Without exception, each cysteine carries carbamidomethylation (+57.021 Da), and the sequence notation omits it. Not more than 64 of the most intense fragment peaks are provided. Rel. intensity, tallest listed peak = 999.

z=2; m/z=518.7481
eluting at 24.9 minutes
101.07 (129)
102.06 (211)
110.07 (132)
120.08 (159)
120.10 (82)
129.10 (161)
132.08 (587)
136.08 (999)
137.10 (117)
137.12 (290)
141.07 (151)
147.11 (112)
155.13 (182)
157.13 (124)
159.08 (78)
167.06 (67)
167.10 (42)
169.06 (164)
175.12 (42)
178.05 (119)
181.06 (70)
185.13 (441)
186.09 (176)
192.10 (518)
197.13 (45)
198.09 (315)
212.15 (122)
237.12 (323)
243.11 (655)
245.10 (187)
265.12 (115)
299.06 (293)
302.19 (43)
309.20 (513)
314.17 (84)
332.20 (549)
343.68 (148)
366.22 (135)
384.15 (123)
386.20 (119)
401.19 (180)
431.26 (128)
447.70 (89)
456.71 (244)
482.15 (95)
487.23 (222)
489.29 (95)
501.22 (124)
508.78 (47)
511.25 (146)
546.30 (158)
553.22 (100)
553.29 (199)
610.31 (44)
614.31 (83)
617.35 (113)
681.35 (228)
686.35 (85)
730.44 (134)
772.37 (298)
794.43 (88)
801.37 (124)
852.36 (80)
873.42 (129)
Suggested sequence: YTGTLDCAK[Label:13C(6)15N(2)] [highly likely, 90%]
Formula: C37[13C]6H69N9[15N]2O16S; Theoretical neutral mass: 1035.4786 Da; Error: +2.9 ppm; Intensity explained: 22%; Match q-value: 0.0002; Protein match: Mitochondrial carnitine/acylcarnitine carrier protein (SLC25A20, O43772); Residues: 149-157; Neutral mass: 1035.482 Da; Order not shown by the fragments: G3-T4, C7-A8
Marked peaks:
101.07 (129) (?)
102.06 (211) (?)
110.07 (132) (?)
120.08 (159) (?)
120.10 (82) (?)
129.10 (161) (?)
132.08 (587) (?)
136.08 (999) (immonium Y)
137.10 (117) (?)
137.12 (290) (y1-18)
141.07 (151) (?)
147.11 (112) (?)
155.13 (182) (y1)
157.13 (124) (?)
159.08 (78) (?)
167.06 (67) (?)
167.10 (42) (?)
169.06 (164) (?)
175.12 (42) (?)
178.05 (119) (?)
181.06 (70) (?)
185.13 (441) (?)
186.09 (176) (?)
192.10 (518) (?)
197.13 (45) (?)
198.09 (315) (?)
212.15 (122) (?)
237.12 (323) (a2)
243.11 (655) (?)
245.10 (187) (?)
265.12 (115) (b2)
299.06 (293) (?)
302.19 (43) (?)
309.20 (513) (?)
314.17 (84) (?)
332.20 (549) (?)
343.68 (148) (?)
366.22 (135) (?)
384.15 (123) (?)
386.20 (119) (y3)
401.19 (180) (?)
431.26 (128) (?)
447.70 (89) (?)
456.71 (244) (?)
482.15 (95) (?)
487.23 (222) (?)
489.29 (95) (?)
501.22 (124) (y4)
508.78 (47) (?)
511.25 (146) (?)
546.30 (158) (?)
553.22 (100) (?)
553.29 (199) (?)
610.31 (44) (?)
614.31 (83) (y5)
617.35 (113) (?)
681.35 (228) (?)
686.35 (85) (?)
730.44 (134) (?)
772.37 (298) (y7)
794.43 (88) (?)
801.37 (124) (?)
852.36 (80) (?)
873.42 (129) (y8)

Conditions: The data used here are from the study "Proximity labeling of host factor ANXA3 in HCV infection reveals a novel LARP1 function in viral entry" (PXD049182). Conditions of this sample: organism: Homo sapiens; hepatitis C virus; strain: Huh7.5; material: cell lysate streptavidin pull-down; extract: biotinylated proteins, streptavidin enrichment, in-gel trypsin digest. Protease used: trypsin. Mass spectrometer Q Exactive, fragmentation HCD.